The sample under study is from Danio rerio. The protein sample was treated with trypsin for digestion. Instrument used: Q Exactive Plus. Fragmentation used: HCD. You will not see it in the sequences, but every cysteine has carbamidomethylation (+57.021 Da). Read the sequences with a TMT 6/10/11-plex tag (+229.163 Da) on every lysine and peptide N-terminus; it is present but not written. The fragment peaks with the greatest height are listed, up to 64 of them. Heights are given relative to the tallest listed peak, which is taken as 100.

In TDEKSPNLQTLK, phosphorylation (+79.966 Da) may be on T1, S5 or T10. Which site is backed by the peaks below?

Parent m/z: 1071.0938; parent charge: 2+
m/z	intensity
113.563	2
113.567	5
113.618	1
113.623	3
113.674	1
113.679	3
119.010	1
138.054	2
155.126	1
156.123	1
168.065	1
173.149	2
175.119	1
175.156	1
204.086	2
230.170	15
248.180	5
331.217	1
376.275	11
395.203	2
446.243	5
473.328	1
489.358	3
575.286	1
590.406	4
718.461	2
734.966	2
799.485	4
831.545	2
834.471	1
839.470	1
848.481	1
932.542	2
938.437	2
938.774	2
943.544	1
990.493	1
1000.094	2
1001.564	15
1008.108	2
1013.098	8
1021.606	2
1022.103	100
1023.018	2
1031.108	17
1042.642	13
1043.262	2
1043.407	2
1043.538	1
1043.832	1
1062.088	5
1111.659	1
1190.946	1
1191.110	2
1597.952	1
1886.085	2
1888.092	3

The modification is placed on S5, which gives TDEKS(ph)PNLQTLK. Ion(s) b2 at 446.243, y10++ at 848.481 and b4 at 932.542: match for S5, no match for T1. There is a fit between y3 at 590.406, y4 at 718.461 and y7 at 1042.642 and S5, and none between y3 at 590.406, y4 at 718.461 and y7 at 1042.642 and T10.

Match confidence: almost certain
Assigned peaks: 230.170 [whole tag]; 331.217 [b1]; 376.275 [y1]; 446.243 [b2]; 489.358 [y2]; 575.286 [b3]; 590.406 [y3]; 718.461 [y4]; 734.966 [y9-H3PO4++]; 799.485 [y10-H3PO4++]; 831.545 [y5]; 834.471 [b11-H3PO4++]; 839.470 [y10-H2O++]; 848.481 [y10++]; 932.542 [b4]; 1001.564 [b5-H3PO4]; 1022.103 [precursor-H3PO4++]; 1042.642 [y7]; 1062.088 [precursor-H2O++]; 1111.659 [y8-H3PO4]; 1597.952 [y10-H3PO4]